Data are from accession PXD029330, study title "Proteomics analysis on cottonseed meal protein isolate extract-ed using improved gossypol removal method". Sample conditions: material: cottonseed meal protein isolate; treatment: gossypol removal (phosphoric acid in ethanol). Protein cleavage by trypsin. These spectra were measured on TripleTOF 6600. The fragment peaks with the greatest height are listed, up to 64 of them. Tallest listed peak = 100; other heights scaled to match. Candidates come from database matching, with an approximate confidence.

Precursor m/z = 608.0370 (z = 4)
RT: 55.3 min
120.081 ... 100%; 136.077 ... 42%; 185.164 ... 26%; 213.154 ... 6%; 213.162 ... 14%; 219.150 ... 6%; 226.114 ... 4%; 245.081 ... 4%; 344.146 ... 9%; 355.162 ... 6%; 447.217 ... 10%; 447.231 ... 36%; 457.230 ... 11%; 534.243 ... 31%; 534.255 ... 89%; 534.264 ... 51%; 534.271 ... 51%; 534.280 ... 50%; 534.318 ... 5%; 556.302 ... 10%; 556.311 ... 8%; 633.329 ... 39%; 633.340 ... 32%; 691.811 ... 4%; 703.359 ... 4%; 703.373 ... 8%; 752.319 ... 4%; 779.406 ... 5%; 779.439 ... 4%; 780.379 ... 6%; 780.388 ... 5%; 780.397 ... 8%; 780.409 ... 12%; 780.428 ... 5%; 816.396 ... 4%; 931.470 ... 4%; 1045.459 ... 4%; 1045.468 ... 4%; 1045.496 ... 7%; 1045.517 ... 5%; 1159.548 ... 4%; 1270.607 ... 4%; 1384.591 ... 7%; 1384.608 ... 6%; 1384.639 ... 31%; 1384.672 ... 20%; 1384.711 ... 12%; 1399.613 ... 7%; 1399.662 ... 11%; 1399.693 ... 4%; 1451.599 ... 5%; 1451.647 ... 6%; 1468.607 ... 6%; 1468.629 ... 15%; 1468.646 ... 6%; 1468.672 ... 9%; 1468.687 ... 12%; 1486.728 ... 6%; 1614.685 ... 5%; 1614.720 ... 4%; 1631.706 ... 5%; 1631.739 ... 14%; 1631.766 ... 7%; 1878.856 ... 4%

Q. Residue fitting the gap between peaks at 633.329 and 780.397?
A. Difference 147.068, in line with phenylalanine (F) (residue mass 147.068).

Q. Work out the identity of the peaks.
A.
447.231: y4
534.264: y5 +S
633.329: y6 +V
780.397: y7 +F
1159.548: y10 +ESY
1384.639: y12 +PQ
213.162: b2 +LV
457.230: b4 +DE
556.302: b5 +V
703.373: b6 +F
931.470: b8 +NN
1045.496: b9 +N
1270.607: b11 +PQ
1399.662: b12 +E
1468.672: b13-H2O
1631.739: b14-H2O
1878.856: b16-NH3
185.164: a2
344.146: internal-VDE
355.162: internal-PQE
120.081: imm(F)
136.077: imm(Y)

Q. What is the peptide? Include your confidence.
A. LVDEVFNNNPQESYFVSGQSR
P(correct): 0.99
Other contenders: n/a

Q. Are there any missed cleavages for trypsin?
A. None were missed.

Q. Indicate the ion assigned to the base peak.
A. m/z 120.081 = imm(F); the immonium ion of phenylalanine.

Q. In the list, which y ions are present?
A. y4, y5, y6, y7, y10 and y12.

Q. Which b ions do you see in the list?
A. b2, b4, b5, b6, b8, b9, b11 and b12.